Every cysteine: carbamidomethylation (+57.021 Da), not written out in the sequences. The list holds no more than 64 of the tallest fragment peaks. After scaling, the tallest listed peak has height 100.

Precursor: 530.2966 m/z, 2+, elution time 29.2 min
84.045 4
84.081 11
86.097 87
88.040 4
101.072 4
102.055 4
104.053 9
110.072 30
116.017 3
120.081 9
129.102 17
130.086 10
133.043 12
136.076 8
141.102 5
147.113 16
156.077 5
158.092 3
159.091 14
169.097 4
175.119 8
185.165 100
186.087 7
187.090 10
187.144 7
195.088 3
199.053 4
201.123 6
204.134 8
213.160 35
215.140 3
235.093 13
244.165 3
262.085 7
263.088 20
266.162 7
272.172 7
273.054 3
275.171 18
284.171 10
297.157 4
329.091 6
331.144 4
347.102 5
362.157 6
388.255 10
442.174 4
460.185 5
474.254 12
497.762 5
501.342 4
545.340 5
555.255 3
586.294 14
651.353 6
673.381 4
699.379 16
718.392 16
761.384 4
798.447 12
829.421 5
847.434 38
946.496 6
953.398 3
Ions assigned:
147.113	y1
204.134	y2
275.171	y3
388.255	y4
501.342	y5
718.392	y7
847.434	y8
946.496	y9
213.160	b2
129.102	y1-H2O
130.086	y1-NH3
829.421	y8-H2O
185.165	a2
329.091	int(EGC-H2O)
331.144	int(GCL)
347.102	int(EGC)
460.185	int(EGCL)
84.045	immonium E-H2O
84.081	immonium K-NH3
86.097	immonium L/I
102.055	immonium E
133.043	immonium C(cam)
Proposed sequence: LVEGCLIAGK (99%)
Modifications: only the fixed ones | Precursor mass error: -0.7 ppm | Explained intensity: 57% | Backbone bonds with an ion: 8 of 9 | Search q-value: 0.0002 | Organism: Psylliodes chrysocephalus | Observed mass: 1058.579 Da | Residues the ladder does not order: G4-C5

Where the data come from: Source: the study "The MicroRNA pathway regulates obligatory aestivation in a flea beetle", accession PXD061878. In terms of species, the sample is from Psylliodes chrysocephalus. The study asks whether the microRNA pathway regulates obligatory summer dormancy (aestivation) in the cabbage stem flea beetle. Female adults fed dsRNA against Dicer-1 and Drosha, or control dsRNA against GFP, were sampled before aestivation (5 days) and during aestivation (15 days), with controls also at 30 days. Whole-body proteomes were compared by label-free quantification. Protein cleavage by trypsin. Instrument: Q Exactive (fragmentation by HCD).